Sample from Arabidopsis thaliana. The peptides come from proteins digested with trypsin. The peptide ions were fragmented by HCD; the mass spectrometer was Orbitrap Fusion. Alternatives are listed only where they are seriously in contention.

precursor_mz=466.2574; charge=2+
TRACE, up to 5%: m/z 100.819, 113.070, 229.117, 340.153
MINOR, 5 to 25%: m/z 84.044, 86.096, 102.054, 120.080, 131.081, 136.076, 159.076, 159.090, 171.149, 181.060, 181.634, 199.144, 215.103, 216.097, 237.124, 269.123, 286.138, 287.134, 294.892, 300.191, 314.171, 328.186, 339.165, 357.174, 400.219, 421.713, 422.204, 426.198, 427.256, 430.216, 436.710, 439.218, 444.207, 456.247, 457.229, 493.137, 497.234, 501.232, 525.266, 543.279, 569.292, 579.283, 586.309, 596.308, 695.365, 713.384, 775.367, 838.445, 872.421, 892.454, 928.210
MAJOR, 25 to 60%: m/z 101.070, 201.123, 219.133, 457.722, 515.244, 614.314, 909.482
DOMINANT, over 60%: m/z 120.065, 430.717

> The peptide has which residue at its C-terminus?
T = threonine.

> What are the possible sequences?
ASQLDVVVT (99%)

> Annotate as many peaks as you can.
y1: 120.065
b6: 614.314
immonium Q: 101.070
y2: 219.133
b5: 515.244
y2-H2O: 201.123
y1-H2O: 102.054
internal-LDV: 328.186
b3: 287.134
internal-SQLD: 444.207
internal-DVV: 314.171
immonium L/I: 86.096
immonium Q-NH3: 84.044
internal-QLD: 357.174
b5-H2O: 497.234
b6-H2O: 596.308
b7: 713.384
y3-H2O: 300.191
a2: 131.081
internal-QLDV: 456.247
internal-LDVV: 427.256
b3-H2O: 269.123
b2: 159.076
b4: 400.219
b7-H2O: 695.365

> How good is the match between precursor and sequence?
Theoretical m/z = 466.2584, thus error = -2.1 ppm.

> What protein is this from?
Large ribosomal subunit protein eL32z (RPL32A, P49211), residues 113 to 121.

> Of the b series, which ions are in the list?
b2, b3, b4, b5, b6 and b7.